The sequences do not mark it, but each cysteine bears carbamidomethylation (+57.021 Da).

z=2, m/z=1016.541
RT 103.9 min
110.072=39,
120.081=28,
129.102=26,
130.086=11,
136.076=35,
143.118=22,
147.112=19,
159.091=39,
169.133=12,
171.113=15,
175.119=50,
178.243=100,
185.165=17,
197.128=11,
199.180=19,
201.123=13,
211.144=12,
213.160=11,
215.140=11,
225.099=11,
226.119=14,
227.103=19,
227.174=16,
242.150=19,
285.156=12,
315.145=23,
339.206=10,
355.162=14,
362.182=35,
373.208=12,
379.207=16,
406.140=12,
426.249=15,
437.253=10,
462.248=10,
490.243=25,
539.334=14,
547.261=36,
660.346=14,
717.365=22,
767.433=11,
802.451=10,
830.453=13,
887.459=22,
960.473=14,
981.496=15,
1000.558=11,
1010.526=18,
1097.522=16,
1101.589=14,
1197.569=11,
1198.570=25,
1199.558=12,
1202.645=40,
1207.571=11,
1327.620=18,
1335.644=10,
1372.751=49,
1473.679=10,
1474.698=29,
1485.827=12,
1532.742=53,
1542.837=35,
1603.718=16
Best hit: [Gln->pyro-Glu]-QIHQGLGITTLAELEQAAR [almost certain]
Mods: cyclisation to pyroglutamate on the N-terminus
Molecular formula: C88H146N26O29
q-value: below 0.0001
Measured neutral mass: 2031.067 Da
Order taken from the database: Q1-H3, A12-A18
Peak labels:
imm H	110.072
y1	175.119
a2	197.128
b3	362.182
int(GITT)	373.208
int(IHQ)	379.207
a4	462.248
b4	490.243
b5	547.261
b6	660.346
b7	717.365
b8	830.453
y8	887.459
y9	1000.558
y10	1101.589
y11	1202.645
y13	1372.751
y14	1485.827
y15	1542.837

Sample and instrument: Sample origin: Moorella thermoacetica ATCC 39073. The sample: strain: ATCC 39073. Protease used: trypsin. The peptide ions were fragmented by HCD; the mass spectrometer was Orbitrap Fusion Lumos.